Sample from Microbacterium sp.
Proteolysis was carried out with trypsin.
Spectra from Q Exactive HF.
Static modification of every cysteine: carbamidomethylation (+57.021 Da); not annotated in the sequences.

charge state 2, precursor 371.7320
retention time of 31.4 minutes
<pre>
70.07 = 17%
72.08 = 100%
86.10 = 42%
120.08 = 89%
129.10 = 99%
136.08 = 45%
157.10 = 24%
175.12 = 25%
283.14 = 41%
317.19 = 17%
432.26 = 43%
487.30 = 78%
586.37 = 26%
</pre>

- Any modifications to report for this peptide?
  No.

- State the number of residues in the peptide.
  Peptide length = 8 residues.

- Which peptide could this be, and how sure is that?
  {"GVVGIAAR": "very high"}

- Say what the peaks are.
  - immonium V, 72.08
- immonium L/I, 86.10
- a2, 129.10
- b2, 157.10
- y1, 175.12
- y3, 317.19
- y5, 487.30
- y6, 586.37

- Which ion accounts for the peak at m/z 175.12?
  At m/z 175.12: y1, corresponding to the last residue (R), charge 1+.

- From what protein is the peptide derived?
  Septum formation initiator family protein (RSA3_15310, A0A147F4T5, Microbacterium testaceum), residues 27 to 34; the same sequence is also encoded elsewhere (other genes: 5).

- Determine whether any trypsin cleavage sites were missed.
  No missed sites.